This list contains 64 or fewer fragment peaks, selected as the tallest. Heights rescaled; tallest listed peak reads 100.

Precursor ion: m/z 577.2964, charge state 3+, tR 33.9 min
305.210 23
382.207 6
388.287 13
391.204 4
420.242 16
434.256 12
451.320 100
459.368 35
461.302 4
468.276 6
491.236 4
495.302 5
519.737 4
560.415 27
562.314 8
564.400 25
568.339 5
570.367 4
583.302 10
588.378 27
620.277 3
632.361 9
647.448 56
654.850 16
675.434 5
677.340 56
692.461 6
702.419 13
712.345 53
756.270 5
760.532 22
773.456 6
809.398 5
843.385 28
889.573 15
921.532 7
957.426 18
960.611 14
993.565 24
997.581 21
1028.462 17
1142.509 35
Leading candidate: [TMTpro]-DYEMNANHK[TMTpro] (very strong)
Elemental formula: C62[13C]14H118N16[15N]4O23S
Calculated mass: 1728.8750 Da
Mass error: -4.4 ppm
Bond coverage: 8 of 8
Protein: SAFB-like transcription modulator (SLTM, Q9NWH9)
Location: 296-304
Residues whose order the peaks leave open: none
Labelled peaks: 451.32 is y1 +K[TMTpro] | 588.38 is y2 +H | 702.42 is y3 +N | 773.46 is y4 +A | 420.24 is b1 +[TMTpro]-D | 583.30 is b2 +Y | 712.35 is b3 +E | 843.39 is b4 +M | 957.43 is b5 +N | 1028.46 is b6 +A | 1142.51 is b7 +N | 570.37 is y2-18

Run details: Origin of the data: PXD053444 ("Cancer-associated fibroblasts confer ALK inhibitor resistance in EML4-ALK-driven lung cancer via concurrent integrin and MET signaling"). The sample analysed here came from Homo sapiens. enzyme=trypsin. Instrument for these spectra: Q Exactive.